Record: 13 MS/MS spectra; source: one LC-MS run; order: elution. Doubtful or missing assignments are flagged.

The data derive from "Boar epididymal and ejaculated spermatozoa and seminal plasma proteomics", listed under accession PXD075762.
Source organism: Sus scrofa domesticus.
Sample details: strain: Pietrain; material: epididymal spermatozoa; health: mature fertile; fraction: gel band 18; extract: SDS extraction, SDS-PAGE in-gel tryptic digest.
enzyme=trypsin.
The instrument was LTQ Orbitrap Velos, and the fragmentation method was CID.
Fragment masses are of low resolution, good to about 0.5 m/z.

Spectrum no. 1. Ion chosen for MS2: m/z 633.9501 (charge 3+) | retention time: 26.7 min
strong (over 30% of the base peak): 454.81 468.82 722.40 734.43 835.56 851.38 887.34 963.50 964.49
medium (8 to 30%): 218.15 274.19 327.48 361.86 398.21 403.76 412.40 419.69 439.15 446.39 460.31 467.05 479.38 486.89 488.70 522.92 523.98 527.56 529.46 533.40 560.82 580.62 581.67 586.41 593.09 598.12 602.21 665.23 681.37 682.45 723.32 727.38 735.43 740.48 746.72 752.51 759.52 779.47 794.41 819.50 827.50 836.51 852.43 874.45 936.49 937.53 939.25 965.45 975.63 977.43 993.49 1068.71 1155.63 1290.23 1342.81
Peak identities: 722.40 = y6; 851.38 = y7; 964.49 = y8; 274.19 = b2; 740.48 = b6; 936.49 = b8; 468.82 = b8²⁺; 361.86 = y6²⁺ or b6-H2O²⁺; 852.43 = y7 M+1; 937.53 = b8 M+1; 965.45 = y8 M+1
Best hit: LC[+57.0215]NTHNPVIEEN[+0.9840]SEDK, 75% / something unlisted, 25%

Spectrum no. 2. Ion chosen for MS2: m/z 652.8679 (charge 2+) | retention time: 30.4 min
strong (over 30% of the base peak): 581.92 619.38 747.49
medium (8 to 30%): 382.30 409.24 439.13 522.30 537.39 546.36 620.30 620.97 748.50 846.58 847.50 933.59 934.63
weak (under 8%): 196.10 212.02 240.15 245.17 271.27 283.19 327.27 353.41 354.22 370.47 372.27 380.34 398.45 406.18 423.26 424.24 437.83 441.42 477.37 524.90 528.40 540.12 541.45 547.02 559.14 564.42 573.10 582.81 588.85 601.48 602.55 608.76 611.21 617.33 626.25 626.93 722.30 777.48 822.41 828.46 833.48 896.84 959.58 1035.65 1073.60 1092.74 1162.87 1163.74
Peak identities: 409.24 = y3; 522.30 = y4; 619.38 = y5; 747.49 = y6; 846.58 = y7; 933.59 = y8; 546.36 = y10²⁺; 581.92 = y11²⁺; 617.33 = y12²⁺; 271.27 = b4; 372.27 = b5; 245.17 = y2-NH3; 601.48 = y5-H2O; 828.46 = y7-H2O; 1073.60 = y10-H2O; 537.39 = y10-H2O²⁺; 196.10 = b3-H2O; 354.22 = b5-H2O; 620.30 = y5 M+1; 748.50 = y6 M+1; 847.50 = y7 M+1; 934.63 = y8 M+1
Best hit: AAAGTSVKPIFSR, 99%
Theoretical neutral mass: 1303.7248 Da | Precursor error: -2.7 ppm | Bonds covered: 10 of 12 | Specificity: one end was not made by the enzyme | Stretches of unproven order: F11-R13

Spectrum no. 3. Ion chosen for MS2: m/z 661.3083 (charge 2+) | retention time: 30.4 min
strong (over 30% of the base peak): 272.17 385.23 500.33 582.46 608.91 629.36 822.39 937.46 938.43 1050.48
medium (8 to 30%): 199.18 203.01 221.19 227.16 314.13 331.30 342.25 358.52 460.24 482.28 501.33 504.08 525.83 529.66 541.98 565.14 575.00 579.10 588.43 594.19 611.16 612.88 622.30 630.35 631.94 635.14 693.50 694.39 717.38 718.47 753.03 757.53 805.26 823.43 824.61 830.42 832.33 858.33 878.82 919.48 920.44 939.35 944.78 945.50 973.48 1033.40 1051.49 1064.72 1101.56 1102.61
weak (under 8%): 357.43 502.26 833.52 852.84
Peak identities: 221.19 = y2; 565.14 = y5; 822.39 = y7; 937.46 = y8; 1050.48 = y9; 525.83 = y9²⁺; 582.46 = y10²⁺; 272.17 = b3; 385.23 = b4; 500.33 = b5; 629.36 = b6; 757.53 = b7; 973.48 = b9; 1101.56 = b10; 482.28 = b5-H2O; 357.43 = a4; 945.50 = a9; 608.91 = b11²⁺ or y11-H2O²⁺; 501.33 = b5 M+1; 630.35 = b6 M+1; 823.43 = y7 M+1; 938.43 = y8 M+1; 1051.49 = y9 M+1; 1102.61 = b10 M+1
Best hit: SALLDEKTDQDS, 99%
Theoretical neutral mass: 1320.6045 Da | Precursor error: -1.9 ppm | Bonds covered: 8 of 11 | Specificity: one end was not made by the enzyme | Stretches of unproven order: S1-A2, T8-D9, D11-S12

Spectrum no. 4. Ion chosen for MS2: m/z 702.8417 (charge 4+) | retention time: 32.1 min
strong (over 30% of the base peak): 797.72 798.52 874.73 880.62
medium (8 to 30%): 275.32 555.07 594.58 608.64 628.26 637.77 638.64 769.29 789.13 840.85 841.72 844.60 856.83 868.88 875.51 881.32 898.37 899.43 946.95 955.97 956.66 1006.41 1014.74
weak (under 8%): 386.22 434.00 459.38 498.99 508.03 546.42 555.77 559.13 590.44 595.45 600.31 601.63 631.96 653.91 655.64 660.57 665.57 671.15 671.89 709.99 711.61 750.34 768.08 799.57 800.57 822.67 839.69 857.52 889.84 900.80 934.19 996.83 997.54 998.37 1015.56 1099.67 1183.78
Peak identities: -
Best hit: none found

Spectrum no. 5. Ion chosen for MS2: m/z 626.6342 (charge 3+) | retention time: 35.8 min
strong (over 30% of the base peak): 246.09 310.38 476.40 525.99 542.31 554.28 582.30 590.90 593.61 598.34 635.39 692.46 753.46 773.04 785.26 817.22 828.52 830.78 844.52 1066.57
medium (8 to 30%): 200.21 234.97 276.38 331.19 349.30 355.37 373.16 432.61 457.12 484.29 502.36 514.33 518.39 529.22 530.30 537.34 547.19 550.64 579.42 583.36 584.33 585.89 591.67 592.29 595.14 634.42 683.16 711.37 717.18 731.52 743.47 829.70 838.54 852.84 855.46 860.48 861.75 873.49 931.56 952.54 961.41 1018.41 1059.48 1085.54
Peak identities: 246.09 = y2; 731.52 = y7; 828.52 = y8; 542.31 = y10²⁺; 592.29 = y11²⁺; 838.54 = y15²⁺; 595.14 = b5; 476.40 = b8²⁺; 525.99 = b9²⁺; 817.22 = b15²⁺; 852.84 = b16²⁺; 514.33 = y5-NH3; 584.33 = y6-H2O; 829.70 = y8 M+1
Best hit: AMDNM[+31.9898]TVRVPEAVADAR, 55% / AM[+31.9898]DNMTVRVPEAVADAR, 15% / something unlisted, 30%

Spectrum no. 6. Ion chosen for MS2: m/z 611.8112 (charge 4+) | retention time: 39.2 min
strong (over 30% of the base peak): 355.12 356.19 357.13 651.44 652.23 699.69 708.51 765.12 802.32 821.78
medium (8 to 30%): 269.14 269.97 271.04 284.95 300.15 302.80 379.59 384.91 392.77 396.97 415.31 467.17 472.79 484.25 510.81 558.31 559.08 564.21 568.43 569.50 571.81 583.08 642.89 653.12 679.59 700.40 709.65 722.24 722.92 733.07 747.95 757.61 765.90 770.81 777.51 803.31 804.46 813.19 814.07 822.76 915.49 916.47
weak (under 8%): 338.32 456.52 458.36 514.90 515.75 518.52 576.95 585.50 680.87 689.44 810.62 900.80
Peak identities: 651.44 = y11²⁺; 708.51 = y12²⁺; 765.12 = y13²⁺; 821.78 = y14²⁺; 900.80 = y16²⁺; 484.25 = b4; 802.32 = b7; 915.49 = b8; 458.36 = b8²⁺; 514.90 = b9²⁺; 689.44 = b18³⁺; 571.81 = b10²⁺ or y15³⁺; 803.31 = b7 M+1; 916.47 = b8 M+1
Best hit: C[+57.0215]HVSC[+57.0215]SALLNPNLKETIKC[+57.0215]AK as its M+1 isotope, 90%
Theoretical neutral mass: 2442.2182 Da | Bonds covered: 7 of 20 | Stretches of unproven order: C1-S4, S6-A7, P11-K18, C19-K21

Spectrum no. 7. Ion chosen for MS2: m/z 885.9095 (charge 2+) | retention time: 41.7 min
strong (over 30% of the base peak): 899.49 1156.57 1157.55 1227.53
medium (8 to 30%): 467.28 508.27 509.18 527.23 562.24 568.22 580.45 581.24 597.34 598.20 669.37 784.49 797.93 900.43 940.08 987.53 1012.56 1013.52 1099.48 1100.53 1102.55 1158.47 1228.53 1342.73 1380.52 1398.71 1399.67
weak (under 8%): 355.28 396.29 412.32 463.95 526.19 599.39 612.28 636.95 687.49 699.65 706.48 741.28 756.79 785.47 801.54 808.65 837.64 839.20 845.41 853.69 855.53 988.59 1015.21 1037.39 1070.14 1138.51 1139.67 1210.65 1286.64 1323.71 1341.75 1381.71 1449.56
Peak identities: 467.28 = y3; 568.22 = y4; 669.37 = y5; 784.49 = y6; 899.49 = y7; 1012.56 = y8; 1099.48 = y9; 1156.57 = y10; 1227.53 = y11; 1341.75 = y12; 1398.71 = y13; 987.53 = b11; 1102.55 = b12; 1138.51 = y10-H2O; 1210.65 = y11-NH3; 1323.71 = y12-H2O; 797.93 = y15-H2O²⁺; 355.28 = b4-H2O; 412.32 = b5-H2O; 526.19 = b6-H2O; 527.23 = b6-NH3; 597.34 = b7-H2O; 741.28 = b9-H2O; 855.53 = b10-NH3; 1286.64 = b14-H2O; 1449.56 = b15-H2O; 785.47 = y6 M+1; 900.43 = y7 M+1; 988.59 = b11 M+1; 1013.52 = y8 M+1; 1100.53 = y9 M+1; 1157.55 = y10 M+1; 1228.53 = y11 M+1; 1399.67 = y13 M+1
Best hit: TGTLGNAGSLDDTTYER, 99%
Theoretical neutral mass: 1769.8068 Da | Precursor error: -1.3 ppm | Bonds covered: 11 of 16 | Specificity: one end was not made by the enzyme | Stretches of unproven order: T1-L4, Y15-R17

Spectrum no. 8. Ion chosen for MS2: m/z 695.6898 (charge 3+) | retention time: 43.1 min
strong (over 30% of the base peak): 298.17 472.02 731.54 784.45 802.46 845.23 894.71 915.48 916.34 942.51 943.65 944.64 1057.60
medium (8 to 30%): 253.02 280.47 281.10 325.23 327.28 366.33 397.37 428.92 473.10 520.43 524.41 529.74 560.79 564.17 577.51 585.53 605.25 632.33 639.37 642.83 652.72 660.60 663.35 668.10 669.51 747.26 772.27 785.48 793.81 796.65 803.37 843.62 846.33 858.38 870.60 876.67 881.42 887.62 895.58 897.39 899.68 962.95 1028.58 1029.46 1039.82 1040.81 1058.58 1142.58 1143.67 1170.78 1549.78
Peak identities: 731.54 = y6; 943.65 = y8; 1057.60 = y9; 529.74 = y9²⁺; 1170.78 = y10; 428.92 = y11³⁺; 845.23 = y15²⁺; 894.71 = y16²⁺; 298.17 = b2; 397.37 = b3; 802.46 = b7; 915.48 = b8; 1028.58 = b9; 1142.58 = b10; 520.43 = y9-H2O²⁺; 784.45 = b7-H2O; 897.39 = b8-H2O; 366.33 = b6²⁺ or y6²⁺; 642.83 = y11²⁺ or y17³⁺; 785.48 = b7-H2O M+1; 803.37 = b7 M+1; 916.34 = b8 M+1; 944.64 = y8 M+1; 1029.46 = b9 M+1; 1058.58 = y9 M+1; 1143.67 = b10 M+1
Best hit: C[+57.0215]HVSC[+57.0215]SALLNPN[+0.9840]LKETIK, 95%
Theoretical neutral mass: 2084.0394 Da | Precursor error: +3.9 ppm | Bonds covered: 7 of 17 | Stretches of unproven order: C1-H2, S4-A7, P11-N12, L13-K18

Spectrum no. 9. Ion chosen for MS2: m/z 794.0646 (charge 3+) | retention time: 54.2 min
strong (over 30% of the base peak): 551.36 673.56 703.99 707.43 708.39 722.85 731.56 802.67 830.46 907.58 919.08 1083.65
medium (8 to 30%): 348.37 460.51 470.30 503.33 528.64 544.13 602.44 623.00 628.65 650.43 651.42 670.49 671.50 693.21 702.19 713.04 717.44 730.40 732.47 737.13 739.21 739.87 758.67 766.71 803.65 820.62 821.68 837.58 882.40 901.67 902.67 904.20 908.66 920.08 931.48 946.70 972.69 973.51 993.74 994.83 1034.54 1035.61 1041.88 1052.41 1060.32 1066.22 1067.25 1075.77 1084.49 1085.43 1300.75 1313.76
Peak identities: 551.36 = y5; 650.43 = y6; 707.43 = y7; 820.62 = y8; 907.58 = y9; 1035.61 = y10; 673.56 = y12²⁺; 919.08 = y16²⁺; 460.51 = b8²⁺; 1034.54 = b9; 737.13 = b12²⁺; 708.39 = y7 M+1; 908.66 = y9 M+1
Best hit: LVDSKNFDDYM[+15.9949]KSIGVGFATR as its M+1 isotope, 98%
Theoretical neutral mass: 2378.1576 Da | Bonds covered: 9 of 20 | Stretches of unproven order: L1-K5, N6-D8, Y10-M11, G17-R21

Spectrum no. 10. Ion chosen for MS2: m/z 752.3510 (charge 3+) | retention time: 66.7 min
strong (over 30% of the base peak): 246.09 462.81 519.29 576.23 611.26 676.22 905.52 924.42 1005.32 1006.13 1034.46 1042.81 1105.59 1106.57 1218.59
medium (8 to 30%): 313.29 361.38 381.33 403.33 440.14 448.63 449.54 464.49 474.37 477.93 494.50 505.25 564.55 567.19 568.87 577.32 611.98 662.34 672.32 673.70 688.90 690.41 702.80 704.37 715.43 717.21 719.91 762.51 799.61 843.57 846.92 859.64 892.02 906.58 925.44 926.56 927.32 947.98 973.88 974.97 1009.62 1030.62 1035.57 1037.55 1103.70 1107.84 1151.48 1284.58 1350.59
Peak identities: 246.09 = y2; 361.38 = y3; 474.37 = y4; 905.52 = y8; 1034.46 = y9; 1105.59 = y10; 1218.59 = y11; 927.32 = y16²⁺; 403.33 = b3; 672.32 = b5; 924.42 = b7; 462.81 = b7²⁺; 1037.55 = b8; 519.29 = b8²⁺; 576.23 = b9²⁺; 611.26 = b10²⁺; 1350.59 = b11; 676.22 = b11²⁺; 704.37 = b12²⁺; 947.98 = b16²⁺; 1005.32 = b17²⁺; 715.43 = y6-H2O; 906.58 = y8 M+1; 925.44 = b7 M+1; 1035.57 = y9 M+1
Best hit: C[+39.9949]C[+57.0215]VIRDHLLAEGDC[+57.0215]VLDAR, 70% / something unlisted, 30%

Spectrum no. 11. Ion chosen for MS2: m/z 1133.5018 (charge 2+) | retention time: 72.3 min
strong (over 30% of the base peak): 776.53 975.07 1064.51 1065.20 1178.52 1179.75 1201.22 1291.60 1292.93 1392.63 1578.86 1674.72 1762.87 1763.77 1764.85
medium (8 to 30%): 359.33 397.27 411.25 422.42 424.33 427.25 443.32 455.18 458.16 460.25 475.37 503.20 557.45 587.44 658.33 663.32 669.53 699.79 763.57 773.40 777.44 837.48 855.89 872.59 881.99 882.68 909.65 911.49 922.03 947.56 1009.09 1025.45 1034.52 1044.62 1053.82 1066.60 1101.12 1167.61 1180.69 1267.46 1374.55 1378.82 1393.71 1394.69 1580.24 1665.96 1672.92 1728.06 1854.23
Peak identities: 359.33 = y3; 460.25 = y4; 776.53 = y7; 1064.51 = y9; 1178.52 = y10; 1291.60 = y11; 1392.63 = y12; 1578.86 = y13; 1762.87 = y15; 881.99 = y15²⁺; 975.07 = y16²⁺; 503.20 = b5; 443.32 = y4-NH3; 777.44 = y7 M+1; 1393.71 = y12 M+1; 1763.77 = y15 M+1
Best hit: GMGAWPSWTLNC[+57.0215]QNSDTLAR as its M+1 isotope, 80% / something unlisted, 20%

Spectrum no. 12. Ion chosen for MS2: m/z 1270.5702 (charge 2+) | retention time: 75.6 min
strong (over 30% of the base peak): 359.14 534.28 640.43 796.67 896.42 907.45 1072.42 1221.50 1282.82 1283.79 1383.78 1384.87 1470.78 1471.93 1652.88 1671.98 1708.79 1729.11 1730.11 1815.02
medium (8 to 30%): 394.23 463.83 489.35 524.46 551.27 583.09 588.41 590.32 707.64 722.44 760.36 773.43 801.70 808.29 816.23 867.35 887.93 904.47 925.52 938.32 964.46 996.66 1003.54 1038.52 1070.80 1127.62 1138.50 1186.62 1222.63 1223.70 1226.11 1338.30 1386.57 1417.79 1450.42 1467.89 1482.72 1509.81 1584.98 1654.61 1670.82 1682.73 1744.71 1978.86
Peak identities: 489.35 = y5; 796.67 = y7; 925.52 = y8; 1072.42 = y9; 1282.82 = y11; 1383.78 = y12; 1470.78 = y13; 1670.82 = y15; 1815.02 = y17; 1467.89 = b14; 938.32 = b9-H2O; 1138.50 = b11-H2O; 640.43 = a5; 1283.79 = y11 M+1; 1384.87 = y12 M+1; 1471.93 = y13 M+1
Best hit: AIC[+57.0215]C[+57.0215]YGSGSLSTPIFEFC[+57.0215]GADVK as its M+1 isotope, 90%
Theoretical neutral mass: 2538.1229 Da | Bonds covered: 9 of 22 | Stretches of unproven order: A1-G6, S7-G8, S9-L10, P13-I14, F17-C18, G19-K23

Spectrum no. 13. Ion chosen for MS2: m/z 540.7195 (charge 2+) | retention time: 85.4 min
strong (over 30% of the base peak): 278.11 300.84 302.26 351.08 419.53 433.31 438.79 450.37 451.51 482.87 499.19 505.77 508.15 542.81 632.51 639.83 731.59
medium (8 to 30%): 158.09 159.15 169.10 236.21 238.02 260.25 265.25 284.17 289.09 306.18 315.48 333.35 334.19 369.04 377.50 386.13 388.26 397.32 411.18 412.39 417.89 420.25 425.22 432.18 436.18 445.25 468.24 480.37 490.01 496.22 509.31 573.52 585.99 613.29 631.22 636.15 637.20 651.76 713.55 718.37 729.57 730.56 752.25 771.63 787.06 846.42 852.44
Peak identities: 236.21 = y2; 351.08 = y3; 450.37 = y4; 636.15 = y5; 852.44 = y7; 445.25 = b4; 631.22 = b5; 432.18 = y4-H2O; 613.29 = b5-H2O; 302.26 = a3; 159.15 = W immonium
Best hit: DLTDWVDGC[+57.0215], 80% / something unlisted, 20%